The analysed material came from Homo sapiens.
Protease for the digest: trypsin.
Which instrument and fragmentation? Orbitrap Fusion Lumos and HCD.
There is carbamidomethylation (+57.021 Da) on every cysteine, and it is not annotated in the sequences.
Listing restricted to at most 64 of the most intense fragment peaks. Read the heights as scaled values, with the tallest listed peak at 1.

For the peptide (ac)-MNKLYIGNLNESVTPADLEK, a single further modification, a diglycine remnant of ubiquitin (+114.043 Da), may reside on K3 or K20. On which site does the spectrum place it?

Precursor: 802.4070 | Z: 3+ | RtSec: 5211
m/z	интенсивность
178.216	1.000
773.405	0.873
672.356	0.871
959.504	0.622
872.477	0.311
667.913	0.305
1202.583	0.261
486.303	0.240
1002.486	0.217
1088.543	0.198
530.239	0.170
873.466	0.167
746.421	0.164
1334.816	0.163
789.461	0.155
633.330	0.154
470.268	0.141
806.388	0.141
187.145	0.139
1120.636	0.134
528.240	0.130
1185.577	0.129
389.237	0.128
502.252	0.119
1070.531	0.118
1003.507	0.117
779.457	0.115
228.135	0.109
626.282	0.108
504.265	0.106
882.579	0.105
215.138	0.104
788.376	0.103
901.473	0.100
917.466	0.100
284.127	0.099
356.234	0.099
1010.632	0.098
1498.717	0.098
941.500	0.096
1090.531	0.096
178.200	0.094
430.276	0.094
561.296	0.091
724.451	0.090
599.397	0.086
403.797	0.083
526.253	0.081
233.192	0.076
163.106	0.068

The modification resides on K3; written in full, (ac)-MNK(gg)LYIGNLNESVTPADLEK. For y6 at 672.356, y7 at 773.405 and y9 at 959.504, K3 gives a match and placement on K20 gives none.

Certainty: 99%
Fragment annotation: y7 (773.405), y6 (672.356), y9 (959.504), y8 (872.477), y11 (1202.583), y10 (1088.543), b3 (530.239), int. NK(gg)LY (633.330), b5 (806.388), y11-NH3 (1185.577), y3 (389.237), y10-H2O (1070.531), int. NL (228.135), y4 (504.265), b5-H2O (788.376), b6-H2O (901.473), y9-H2O (941.500), b8 (1090.531), int. PADLE (526.253)